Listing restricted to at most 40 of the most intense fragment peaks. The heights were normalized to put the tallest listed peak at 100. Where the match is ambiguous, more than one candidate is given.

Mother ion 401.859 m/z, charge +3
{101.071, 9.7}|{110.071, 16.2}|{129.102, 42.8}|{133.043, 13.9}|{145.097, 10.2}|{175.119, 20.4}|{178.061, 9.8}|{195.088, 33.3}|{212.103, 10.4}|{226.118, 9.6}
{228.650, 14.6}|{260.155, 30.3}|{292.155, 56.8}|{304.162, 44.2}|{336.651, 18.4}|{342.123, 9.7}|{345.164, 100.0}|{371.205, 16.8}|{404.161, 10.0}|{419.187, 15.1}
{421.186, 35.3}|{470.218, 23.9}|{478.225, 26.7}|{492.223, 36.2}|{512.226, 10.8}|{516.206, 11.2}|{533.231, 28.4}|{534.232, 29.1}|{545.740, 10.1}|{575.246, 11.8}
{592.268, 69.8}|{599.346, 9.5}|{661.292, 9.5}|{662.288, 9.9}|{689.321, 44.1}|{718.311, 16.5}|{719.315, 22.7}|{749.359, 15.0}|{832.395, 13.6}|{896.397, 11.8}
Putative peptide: IGHM(ox)GVTAC(cam)NK
Probability correct: 99%
PTMs: oxidation on M4 and carbamidomethylation on C9; Elemental formula: C48H82N16O16S2; Theoretical neutral mass: 1202.5536 Da; Intensity explained: 23%; Bond coverage: 6 of 10; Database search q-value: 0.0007; Taxon: Saccharomyces cerevisiae; Observed mass: 1202.555 Da; Residues the ladder does not order: G2-H3, V6-T7, C9-K11
Fragment matches:
{101.071, 9.7} none|{110.071, 16.2} Imm-H|{129.102, 42.8} y1-H2O|{133.043, 13.9} Imm-C(cam)|{145.097, 10.2} none|{175.119, 20.4} none|{178.061, 9.8} none|{195.088, 33.3} none|{212.103, 10.4} none|{226.118, 9.6} none
{228.650, 14.6} none|{260.155, 30.3} none|{292.155, 56.8} none|{304.162, 44.2} none|{336.651, 18.4} none|{342.123, 9.7} none|{345.164, 100.0} none|{371.205, 16.8} none|{404.161, 10.0} y3-NH3|{419.187, 15.1} none
{421.186, 35.3} y3|{470.218, 23.9} none|{478.225, 26.7} none|{492.223, 36.2} y4|{512.226, 10.8} b5|{516.206, 11.2} none|{533.231, 28.4} none|{534.232, 29.1} none|{545.740, 10.1} y10++|{575.246, 11.8} none
{592.268, 69.8} none|{599.346, 9.5} none|{661.292, 9.5} none|{662.288, 9.9} none|{689.321, 44.1} none|{718.311, 16.5} none|{719.315, 22.7} none|{749.359, 15.0} y7|{832.395, 13.6} y8-CH4SO|{896.397, 11.8} y8
Apparently also in the isolation window: GKGGALGGANDER, charge 3, m/z 401.20; its peaks: y1 175.119, y2 304.162, b5 371.205, y3 419.187, y4 533.231, y6 661.292, y7 718.311

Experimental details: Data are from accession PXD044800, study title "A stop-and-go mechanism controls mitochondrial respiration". Organism(s): Saccharomyces cerevisiae. Experimental condition: material: mitochondria. The sample was digested using trypsin. Mass spectrometer: Orbitrap Exploris 480.